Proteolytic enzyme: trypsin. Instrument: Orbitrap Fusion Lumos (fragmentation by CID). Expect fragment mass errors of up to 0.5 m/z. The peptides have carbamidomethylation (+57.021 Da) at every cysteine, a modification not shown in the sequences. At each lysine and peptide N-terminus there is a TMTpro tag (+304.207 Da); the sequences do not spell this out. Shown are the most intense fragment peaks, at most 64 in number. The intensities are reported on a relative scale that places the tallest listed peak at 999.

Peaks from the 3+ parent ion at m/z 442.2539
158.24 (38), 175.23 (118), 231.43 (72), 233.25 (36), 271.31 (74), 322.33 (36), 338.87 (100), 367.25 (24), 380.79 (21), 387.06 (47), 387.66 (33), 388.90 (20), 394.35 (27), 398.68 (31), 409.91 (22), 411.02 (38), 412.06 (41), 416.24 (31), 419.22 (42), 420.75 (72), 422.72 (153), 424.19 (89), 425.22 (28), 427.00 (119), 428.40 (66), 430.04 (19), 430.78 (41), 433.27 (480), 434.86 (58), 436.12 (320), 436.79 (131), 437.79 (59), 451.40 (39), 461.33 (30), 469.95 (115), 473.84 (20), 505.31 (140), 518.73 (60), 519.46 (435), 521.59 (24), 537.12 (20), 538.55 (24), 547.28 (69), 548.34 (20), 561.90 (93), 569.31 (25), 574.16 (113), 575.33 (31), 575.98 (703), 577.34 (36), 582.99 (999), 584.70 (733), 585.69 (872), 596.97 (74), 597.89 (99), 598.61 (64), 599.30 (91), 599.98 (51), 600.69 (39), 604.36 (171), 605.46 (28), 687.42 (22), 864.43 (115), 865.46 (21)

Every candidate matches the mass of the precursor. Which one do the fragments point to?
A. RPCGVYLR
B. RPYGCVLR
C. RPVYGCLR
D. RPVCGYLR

B, sequence RPYGCVLR.

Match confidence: 0.98
Ions assigned: {"y1+": 175.23, "b1+": 461.33, "b5++": 469.95, "b6++": 519.46, "y4+": 547.28, "y4+ iso1": 548.34, "b7++": 575.98, "y5+": 604.36, "y5+ iso1": 605.46, "y7+": 864.43, "y7+ iso1": 865.46}